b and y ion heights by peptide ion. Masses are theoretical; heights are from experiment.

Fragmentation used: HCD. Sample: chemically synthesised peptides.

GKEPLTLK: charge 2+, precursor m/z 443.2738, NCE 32
	147.113;230 [y1]
	186.124;539 [b2]
	260.197;150 [y2]
	286.194;10 [y5++]
	315.166;340 [b3]
	361.245;270 [y3]
	414.763;70 [y7++]
	474.329;80 [y4]
	525.303;20 [b5]
	571.381;999 [y5]
	626.351;40 [b6]
	700.424;480 [y6]
	739.435;20 [b7]

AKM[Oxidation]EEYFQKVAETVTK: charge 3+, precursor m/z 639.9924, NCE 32
	147.113;380 [y1]
	200.139;599 [b2]
	248.160;719 [y2]
	347.175;90 [b3]
	347.229;140 [y3]
	374.216;30 [y7++]
	438.263;150 [y8++]
	448.277;300 [y4]
	458.199;50 [b7++]
	476.217;50 [b4]
	502.293;30 [y9++]
	575.827;120 [y10++]
	577.319;220 [y5]
	586.276;60 [b9++]
	605.260;150 [b5]
	635.810;110 [b10++]
	648.356;999 [y6]
	657.359;200 [y11++]
	671.329;40 [b11++]
	721.880;180 [y12++]
	735.850;40 [b12++]
	747.425;939 [y7]
	768.323;280 [b6]
	786.401;350 [y13++]
	835.908;20 [b14++]
	859.919;629 [y14++]
	875.520;500 [y8]
	915.392;190 [b7]
	1003.578;180 [y9]
	1043.450;160 [b8]
	1150.647;90 [y10]
	1171.545;40 [b9]
	1313.710;40 [y11]

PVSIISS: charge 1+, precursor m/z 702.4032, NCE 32
	193.082;50 [y2]
	197.128;420 [b2]
	284.160;999 [b3]
	306.166;80 [y3]
	397.245;799 [b4]
	510.329;230 [b5]
	597.361;120 [b6]

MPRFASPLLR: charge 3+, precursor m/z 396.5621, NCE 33
	175.119;340 [y1]
	249.674;180 [y4++]
	288.203;210 [y2]
	385.202;50 [b3]
	401.287;330 [y3]
	480.293;60 [y8++]
	498.340;509 [y4]
	528.819;999 [y9++]
	532.270;50 [b4]
	585.372;80 [y5]
	603.307;120 [b5]
	656.409;50 [y6]
	690.339;100 [b6]
	803.477;130 [y7]

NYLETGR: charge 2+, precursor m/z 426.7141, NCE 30
	175.119;90 [y1]
	232.140;50 [y2]
	278.114;120 [b2]
	333.188;260 [y3]
	391.198;70 [b3]
	462.231;619 [y4]
	575.315;999 [y5]
	738.378;80 [y6]

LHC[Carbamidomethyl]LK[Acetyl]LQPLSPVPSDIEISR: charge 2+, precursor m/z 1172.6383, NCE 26
	175.119;40 [y1]
	251.150;150 [b2]
	411.181;80 [b3]
	524.265;50 [b4]
	617.362;60 [y5]
	694.370;300 [b5]
	807.455;410 [b6]
	916.473;260 [y8]
	935.513;779 [b7]
	1032.566;40 [b8]
	1112.595;290 [y10]
	1116.096;70 [y19++]
	1145.650;130 [b9]
	1199.627;250 [y11]
	1232.682;70 [b10]
	1409.763;999 [y13]
	1428.803;60 [b12]
	1537.822;170 [y14]
	1650.906;120 [y15]
	1821.012;50 [y16]

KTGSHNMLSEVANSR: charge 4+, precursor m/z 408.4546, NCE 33
	175.119;170 [y1]
	224.119;20 [y4++]
	256.135;20 [b5++]
	262.151;170 [y2]
	313.156;310 [b6++]
	376.194;699 [y3]
	378.677;250 [b7++]
	435.219;140 [b8++]
	447.231;999 [y4]
	457.222;10 [b13+++]
	478.735;140 [b9++]
	511.262;60 [b5]
	543.256;140 [b10++]
	546.299;150 [y5]
	625.305;70 [b6]
	675.342;20 [y6]
	756.346;80 [b7]
	869.430;50 [b8]
	956.462;30 [b9]
	1085.504;50 [b10]

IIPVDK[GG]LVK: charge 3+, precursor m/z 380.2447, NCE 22
	147.113;50 [y1]
	227.175;120 [b2]
	246.181;20 [y2]
	456.779;999 [y7++]
	513.321;20 [y8++]
	601.403;20 [y4]
	716.430;120 [y5]
	815.499;60 [y6]